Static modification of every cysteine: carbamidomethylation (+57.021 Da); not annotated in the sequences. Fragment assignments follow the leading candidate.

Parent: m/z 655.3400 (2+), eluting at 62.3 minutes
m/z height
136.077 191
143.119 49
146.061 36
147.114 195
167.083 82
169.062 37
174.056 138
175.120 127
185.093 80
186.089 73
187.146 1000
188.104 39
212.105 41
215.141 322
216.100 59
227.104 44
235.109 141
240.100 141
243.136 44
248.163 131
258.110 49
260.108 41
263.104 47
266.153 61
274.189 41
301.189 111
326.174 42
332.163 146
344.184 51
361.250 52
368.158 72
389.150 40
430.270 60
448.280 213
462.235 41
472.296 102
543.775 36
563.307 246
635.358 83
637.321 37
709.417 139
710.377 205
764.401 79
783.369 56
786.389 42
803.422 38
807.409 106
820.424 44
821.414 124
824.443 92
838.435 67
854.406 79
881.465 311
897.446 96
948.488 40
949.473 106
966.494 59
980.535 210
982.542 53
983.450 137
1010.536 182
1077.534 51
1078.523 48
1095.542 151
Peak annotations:
- 147.11: y1+
- 187.15: a2+
- 215.14: b2+
- 235.11: FN[Deamidated]-CO internal
- 240.10: EQ-H2O internal
- 243.14: LE internal
- 248.16: y2+
- 258.11: EQ internal
- 263.10: FN[Deamidated] internal
- 326.17: b3-H2O+
- 344.18: b3+
- 361.25: y3+
- 430.27: y4-H2O+
- 448.28: y4+
- 563.31: y5+
- 710.38: y6+
- 820.42: y7-H2O+
- 821.41: y7-NH3+
- 838.44: y7+
- 948.49: y8-H2O+
- 949.47: y8-NH3+
- 966.49: y8+
- 1077.53: y9-H2O+
- 1078.52: y9-NH3+
- 1095.54: y9+
Candidates, best first:
- TLEQQFN[Deamidated]SLTK - near certain
PTMs: deamidation on N7 | Formula: C57H92N14O21 | Share of listed intensity explained: 51% | Residues the ladder does not order: T1-L2

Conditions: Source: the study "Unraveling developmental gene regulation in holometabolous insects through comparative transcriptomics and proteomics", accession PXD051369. Sample source (organism): Bombyx mori. Sample conditions: material: whole animal; time: egg, freshly laid (white); stage: egg. Protein digestion was performed with trypsin. Precursors were fragmented using HCD; instrument: Orbitrap Exploris 480.